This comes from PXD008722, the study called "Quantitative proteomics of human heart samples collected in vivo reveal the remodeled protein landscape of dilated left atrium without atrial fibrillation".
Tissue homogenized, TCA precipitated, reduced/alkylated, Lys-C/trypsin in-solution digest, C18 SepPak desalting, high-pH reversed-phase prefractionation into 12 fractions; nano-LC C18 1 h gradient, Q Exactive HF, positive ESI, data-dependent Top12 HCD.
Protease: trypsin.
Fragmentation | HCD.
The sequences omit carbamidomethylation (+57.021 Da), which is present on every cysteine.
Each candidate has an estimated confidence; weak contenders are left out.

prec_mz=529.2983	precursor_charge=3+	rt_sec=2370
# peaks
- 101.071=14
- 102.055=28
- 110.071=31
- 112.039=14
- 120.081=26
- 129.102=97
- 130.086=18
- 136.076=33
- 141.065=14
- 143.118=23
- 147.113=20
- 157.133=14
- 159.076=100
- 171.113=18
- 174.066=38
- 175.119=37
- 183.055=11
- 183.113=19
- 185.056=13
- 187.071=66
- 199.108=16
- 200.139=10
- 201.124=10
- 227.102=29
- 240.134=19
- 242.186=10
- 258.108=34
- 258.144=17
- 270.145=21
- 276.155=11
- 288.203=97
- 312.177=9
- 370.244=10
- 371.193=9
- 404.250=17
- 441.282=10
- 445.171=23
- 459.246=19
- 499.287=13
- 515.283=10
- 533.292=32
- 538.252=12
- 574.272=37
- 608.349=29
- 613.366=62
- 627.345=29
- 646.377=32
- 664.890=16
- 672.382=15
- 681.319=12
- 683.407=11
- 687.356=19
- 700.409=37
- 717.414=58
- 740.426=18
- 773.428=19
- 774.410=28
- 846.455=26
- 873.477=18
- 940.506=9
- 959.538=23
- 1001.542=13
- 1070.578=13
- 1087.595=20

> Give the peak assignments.
159.076 → a2
129.102 → y1-H2O
187.071 → b2
717.414 → y6
700.409 → y12++
258.108 → b3
533.292 → y4
646.377 → y5
627.345 → b6
608.349 → y10++
102.055 → immonium E
846.455 → y7
959.538 → y8
1087.595 → y9
147.113 → y1
740.426 → b7
130.086 → y1-NH3
404.250 → y3
258.144 → y2-H2O
664.890 → y11++
101.071 → immonium Q
1070.578 → y9-NH3
499.287 → b5
276.155 → y2
242.186 → internal-LK
370.244 → internal-LKQ
441.282 → internal-ALKQ
515.283 → y4-H2O
940.506 → b9
371.193 → b4

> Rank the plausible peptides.
DAALKQLEALEKEK [firm]